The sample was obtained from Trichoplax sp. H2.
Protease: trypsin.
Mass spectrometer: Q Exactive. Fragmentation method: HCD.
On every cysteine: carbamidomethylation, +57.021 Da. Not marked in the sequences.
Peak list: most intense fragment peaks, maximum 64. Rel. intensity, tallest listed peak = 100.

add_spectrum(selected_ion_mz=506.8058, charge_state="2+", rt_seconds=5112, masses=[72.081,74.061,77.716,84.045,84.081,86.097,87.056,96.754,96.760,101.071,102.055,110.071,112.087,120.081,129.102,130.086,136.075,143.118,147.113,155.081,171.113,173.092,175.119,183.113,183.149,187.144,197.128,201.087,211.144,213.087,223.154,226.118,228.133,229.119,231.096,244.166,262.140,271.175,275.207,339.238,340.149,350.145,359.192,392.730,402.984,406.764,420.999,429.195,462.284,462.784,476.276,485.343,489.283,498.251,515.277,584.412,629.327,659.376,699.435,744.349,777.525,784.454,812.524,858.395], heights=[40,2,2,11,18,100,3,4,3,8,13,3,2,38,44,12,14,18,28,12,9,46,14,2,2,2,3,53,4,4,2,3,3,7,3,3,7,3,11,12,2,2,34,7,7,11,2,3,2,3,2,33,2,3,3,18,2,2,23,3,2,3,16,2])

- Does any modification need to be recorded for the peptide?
  Modifications to report: none.

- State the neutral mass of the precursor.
  Subtract 1.00728 from the m/z and multiply the result by 2: 1011.597 Da.

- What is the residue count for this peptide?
  Residue count: 9.

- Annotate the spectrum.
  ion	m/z
y1	147.11
y2	275.21
y4	485.34
y5	584.41
y6	699.44
y7	812.52
y7++	406.76
b2	201.09
b4	429.20
y1-H2O	129.10
y1-NH3	130.09
y8-H2O++	462.28
a2	173.09
int(PI-CO)	183.15
int(VP)	197.13
int(PI)	211.14
int(ID)	229.12
int(PIK)	339.24
immonium V	72.08
immonium E-H2O	84.05
immonium K-NH3	84.08
immonium L/I	86.10
immonium E	102.06
y8-H2O++ M+1	462.78

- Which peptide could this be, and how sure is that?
  AEIDVPIKK
Posterior probability: 99%

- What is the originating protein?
  Eukaryotic translation initiation factor 3 subunit H (TRIADDRAFT_37963, B3S1H3, Trichoplax adhaerens), residues 4 to 12.

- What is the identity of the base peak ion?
  Peak at m/z 86.097, assigned immonium L/I: the immonium ion of leucine or isoleucine.

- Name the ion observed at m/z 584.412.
  You are looking at y5 at m/z 584.412, which corresponds to the last 5 residues (VPIKK), charge 1+.